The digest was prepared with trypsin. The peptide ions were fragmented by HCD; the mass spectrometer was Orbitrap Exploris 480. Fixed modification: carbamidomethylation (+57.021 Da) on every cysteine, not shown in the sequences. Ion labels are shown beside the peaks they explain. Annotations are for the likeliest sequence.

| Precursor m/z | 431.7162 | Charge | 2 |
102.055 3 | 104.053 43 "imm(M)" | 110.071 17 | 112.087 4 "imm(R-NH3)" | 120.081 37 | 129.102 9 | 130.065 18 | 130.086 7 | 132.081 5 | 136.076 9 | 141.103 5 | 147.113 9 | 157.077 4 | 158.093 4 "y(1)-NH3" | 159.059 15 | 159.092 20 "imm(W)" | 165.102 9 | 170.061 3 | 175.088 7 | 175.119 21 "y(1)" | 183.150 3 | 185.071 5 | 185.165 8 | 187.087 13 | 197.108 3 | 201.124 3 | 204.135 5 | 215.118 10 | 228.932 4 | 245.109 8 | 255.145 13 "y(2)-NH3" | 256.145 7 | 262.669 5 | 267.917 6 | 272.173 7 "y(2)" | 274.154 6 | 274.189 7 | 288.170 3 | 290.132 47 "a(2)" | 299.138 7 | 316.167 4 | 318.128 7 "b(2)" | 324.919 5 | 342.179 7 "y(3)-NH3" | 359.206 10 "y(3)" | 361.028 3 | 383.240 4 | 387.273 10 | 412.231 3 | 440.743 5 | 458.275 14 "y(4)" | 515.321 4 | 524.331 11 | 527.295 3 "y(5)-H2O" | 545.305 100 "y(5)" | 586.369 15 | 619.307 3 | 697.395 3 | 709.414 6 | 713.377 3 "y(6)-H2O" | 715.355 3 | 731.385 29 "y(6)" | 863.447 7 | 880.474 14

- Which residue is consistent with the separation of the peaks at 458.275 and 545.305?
  Delta = 87.030; match: serine (S) (residue mass 87.032).

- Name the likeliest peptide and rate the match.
  MWSVSPR
Confidence: firm

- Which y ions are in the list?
  y1, y2, y3, y4, y5 and y6.